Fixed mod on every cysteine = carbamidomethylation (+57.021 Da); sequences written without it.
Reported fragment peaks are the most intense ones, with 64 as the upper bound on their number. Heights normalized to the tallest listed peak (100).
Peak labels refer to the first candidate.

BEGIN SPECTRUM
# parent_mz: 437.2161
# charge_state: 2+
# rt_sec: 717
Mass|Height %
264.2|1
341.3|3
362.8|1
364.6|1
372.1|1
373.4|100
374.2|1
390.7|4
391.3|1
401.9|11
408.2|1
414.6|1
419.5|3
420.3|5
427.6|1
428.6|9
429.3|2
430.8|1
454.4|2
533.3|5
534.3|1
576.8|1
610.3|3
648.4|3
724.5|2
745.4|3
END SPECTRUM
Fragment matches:
ion	m/z
y6++	373.4
y7++	401.9
p-H2O++	428.6
y3+	420.3
y4+	533.3
b4+	341.3
b6+	610.3
y5+	648.4
y6+	745.4
b7+	724.5
b5+	454.4
y4+ 13C	534.3
y2+	264.2
Putative peptide: AGPDLRNM
Assignment confidence: very strong, 99%
Lower-ranked matches: none
PTMs: none
Theoretical neutral mass: 872.4174 Da
Intensity explained: 87%
Protein's organism: Homo sapiens
Neutral mass: 872.418 Da
Termini: one end was not made by the enzyme
Residues whose order the peaks leave open: none

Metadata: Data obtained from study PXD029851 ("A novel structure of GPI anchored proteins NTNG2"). Species: Homo sapiens. Conditions of this sample: strain: Expi293F; material: purified protein from PI-PLC-released cell supernatant; genotype: transient expression of HA-NTNG2; extract: HA affinity purification, in-gel chymotrypsin digest. Proteins were proteolysed with chymotrypsin. Acquisition instrument: LTQ Orbitrap Velos. Expect fragment mass errors of up to 0.5 m/z.